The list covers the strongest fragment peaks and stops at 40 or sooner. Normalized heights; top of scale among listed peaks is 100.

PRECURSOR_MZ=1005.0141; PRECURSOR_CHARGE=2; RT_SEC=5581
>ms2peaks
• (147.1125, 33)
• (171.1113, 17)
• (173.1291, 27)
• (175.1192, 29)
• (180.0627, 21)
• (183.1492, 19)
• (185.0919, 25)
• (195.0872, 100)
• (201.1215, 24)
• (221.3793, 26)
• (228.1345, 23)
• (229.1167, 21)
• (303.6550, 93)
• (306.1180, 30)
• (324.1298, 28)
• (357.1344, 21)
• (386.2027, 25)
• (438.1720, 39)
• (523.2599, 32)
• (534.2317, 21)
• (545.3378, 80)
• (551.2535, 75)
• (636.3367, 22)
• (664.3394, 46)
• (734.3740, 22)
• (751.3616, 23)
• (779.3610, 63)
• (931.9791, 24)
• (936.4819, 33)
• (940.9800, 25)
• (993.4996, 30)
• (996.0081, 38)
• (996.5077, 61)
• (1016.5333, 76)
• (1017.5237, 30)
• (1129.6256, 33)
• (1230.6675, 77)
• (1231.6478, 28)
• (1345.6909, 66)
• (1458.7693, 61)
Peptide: HGENIIDTLGAEVDRLEK
How sure: 0.99
PTMs: none; Elemental formula: C85H141N25O31; Precursor error: -4.4 ppm; Matched intensity: 71%; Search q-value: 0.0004; Protein's organism: Homo sapiens
Fragment ions:
- y1, 147.1125
- int. LG, 171.1113
- b2, 195.0872
- int. ID-28, 201.1215
- int. NI, 228.1345
- int. ID, 229.1167
- b3-18, 306.1180
- b3, 324.1298
- b4, 438.1720
- a5, 523.2599
- b5-17, 534.2317
- y4, 545.3378
- b5, 551.2535
- b6, 664.3394
- b7, 779.3610
- y17^2, 936.4819
- b9, 993.4996
- parent-18^2, 996.0081
- parent-17^2, 996.5077
- y9, 1016.5333
- y10, 1129.6256
- y11, 1230.6675
- y12, 1345.6909
- y13, 1458.7693

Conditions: The study's record names Caenorhabditis elegans and Homo sapiens. The protease used was trypsin. Peptides were fragmented with HCD and the spectra were recorded on Q Exactive HF.